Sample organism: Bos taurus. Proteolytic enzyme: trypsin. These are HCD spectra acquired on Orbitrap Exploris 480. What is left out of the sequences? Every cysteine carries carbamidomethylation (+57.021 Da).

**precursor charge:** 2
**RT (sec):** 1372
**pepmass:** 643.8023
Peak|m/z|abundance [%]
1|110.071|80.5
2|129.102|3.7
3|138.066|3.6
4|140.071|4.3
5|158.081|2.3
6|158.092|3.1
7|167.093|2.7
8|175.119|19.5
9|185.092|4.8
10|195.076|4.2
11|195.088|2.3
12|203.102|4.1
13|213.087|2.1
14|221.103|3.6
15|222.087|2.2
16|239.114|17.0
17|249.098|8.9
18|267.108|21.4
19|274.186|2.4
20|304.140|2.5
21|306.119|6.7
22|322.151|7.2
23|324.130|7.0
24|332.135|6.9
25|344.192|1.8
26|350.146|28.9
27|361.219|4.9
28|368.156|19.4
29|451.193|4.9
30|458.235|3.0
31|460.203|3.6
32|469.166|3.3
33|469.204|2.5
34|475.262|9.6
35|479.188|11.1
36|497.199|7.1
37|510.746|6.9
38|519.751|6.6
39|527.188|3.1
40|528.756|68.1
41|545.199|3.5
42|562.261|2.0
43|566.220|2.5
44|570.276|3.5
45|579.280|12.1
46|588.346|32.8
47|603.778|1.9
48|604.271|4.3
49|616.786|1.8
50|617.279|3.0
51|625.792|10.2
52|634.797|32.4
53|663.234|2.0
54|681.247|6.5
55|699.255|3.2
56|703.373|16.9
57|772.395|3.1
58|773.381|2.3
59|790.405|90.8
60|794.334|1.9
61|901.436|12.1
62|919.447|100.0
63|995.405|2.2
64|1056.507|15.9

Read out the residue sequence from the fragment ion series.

Precursor neutral mass is 1285.590 Da (m/z 643.8023, charge state 2+).

y series (read from the C-terminus; start 19.018, water plus a proton):
y1 175.119: +156.101 = R
y2 274.186: +99.067 = V
y3 361.219: +87.033 = S
y4 475.262: +114.043 = N
y5 588.346: +113.084 = L/I
y6 703.373: +115.027 = D
y7 790.405: +87.032 = S
y8 919.447: +129.042 = E
y9 1056.507: +137.060 = H
MH+ exceeds the last y ion by 230.09, corresponding to perhaps E + T, or M + V (order unknown)

b ions read from the N-terminal end; the starting point is a proton (1.007):
b? 368.156: +367.149 = a gap that this step does not resolve
b? 497.199: +129.043 = E
b? 699.255: +202.056 = perhaps D + S (order unknown)

Putting the steps together: [230.09]HESDLNSVR. This is not a full sequence. Each L may be isoleucine.

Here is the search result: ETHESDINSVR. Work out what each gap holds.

230.09 = ET (calculated 230.090)
The whole peptide comes to 1285.590 Da, against 1285.590 measured.

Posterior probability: 99%
Marked peaks:
Imm-H 110.07
y1-NH3 158.09
y1 175.12
a2 203.10
b2-H2O 213.09
TH-H2O internal 221.10
TH internal 239.11
HE-H2O internal 249.10
HE internal 267.11
y2 274.19
y3-NH3 344.19
b3-H2O 350.15
y3 361.22
b3 368.16
y4-NH3 458.24
HESD internal 469.17
a4 469.20
y4 475.26
b4-H2O 479.19
b4 497.20
y9-H2O++ 519.75
y9++ 528.76
b5-H2O 566.22
y10-H2O++ 570.28
y10++ 579.28
y5 588.35
parent-H2O++ 634.80
b6-H2O 681.25
b6 699.26
y6 703.37
y7-H2O 772.40
y7-NH3 773.38
y7 790.41
b7-H2O 794.33
y8-H2O 901.44
y8 919.45
b9-H2O 995.41
y9 1056.51